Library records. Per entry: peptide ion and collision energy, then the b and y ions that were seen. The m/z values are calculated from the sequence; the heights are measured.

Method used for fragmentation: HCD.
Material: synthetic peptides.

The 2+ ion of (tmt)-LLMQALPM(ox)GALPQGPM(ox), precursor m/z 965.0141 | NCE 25
166.053 20 y1
263.106 200 y2
320.127 300 y3
448.186 20 y4
456.338 10 b2
545.239 999 y5
587.379 20 b3
658.323 70 y6
715.437 40 b4
786.474 70 b5
899.559 370 b6
1030.470 50 y10
1143.647 10 b8
1271.705 60 b10
1384.789 190 b11
1609.901 10 b13

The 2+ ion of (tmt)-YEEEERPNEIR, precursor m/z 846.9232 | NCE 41
175.119 999 y1
288.203 729 y2
393.234 200 b1
522.276 260 b2
586.289 80 y9^2
628.341 470 y5
651.319 280 b3
780.361 250 b4
909.404 220 b5
1065.505 120 b6
1405.643 180 b9
1518.727 140 b10

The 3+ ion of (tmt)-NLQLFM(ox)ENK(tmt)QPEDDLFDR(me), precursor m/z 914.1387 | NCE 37
189.135 999 y1
304.162 60 y2
344.213 490 b1
451.230 50 y3
457.297 280 b2
564.314 509 y4
585.356 559 b3
679.341 370 y5
698.440 330 b4
753.393 70 y10^2
794.368 90 y6
796.947 30 b9^2
810.415 100 y11^2
845.508 160 b5
860.976 60 b10^2
874.936 60 y12^2
923.411 20 y7
1020.463 370 y8
1089.051 30 b14^2
1145.593 10 b15^2
1148.522 60 y9

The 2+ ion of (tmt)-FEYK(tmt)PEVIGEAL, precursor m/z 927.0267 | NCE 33
132.102 20 y1
203.139 50 y2
377.239 100 b1
389.203 10 y4
502.287 30 y5
506.281 150 b2
626.853 559 b6^2
669.345 60 b3
676.387 699 b7^2
732.929 709 b8^2
761.440 300 b9^2
825.961 999 b10^2
827.451 60 y8
861.479 519 b11^2
1026.602 110 b4
1184.709 30 y9
1252.698 30 b6
1347.772 30 y10
1351.766 30 b7
1464.850 20 b8
1476.815 20 y11

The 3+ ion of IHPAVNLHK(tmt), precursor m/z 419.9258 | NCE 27
251.150 350 b2
257.171 40 y2^2
313.713 10 y3^2
370.734 60 y4^2
376.276 150 y1
420.269 230 y5^2
455.787 70 y6^2
504.314 999 y7^2
513.335 170 y2
626.419 40 y3
632.352 40 b6
740.462 40 y4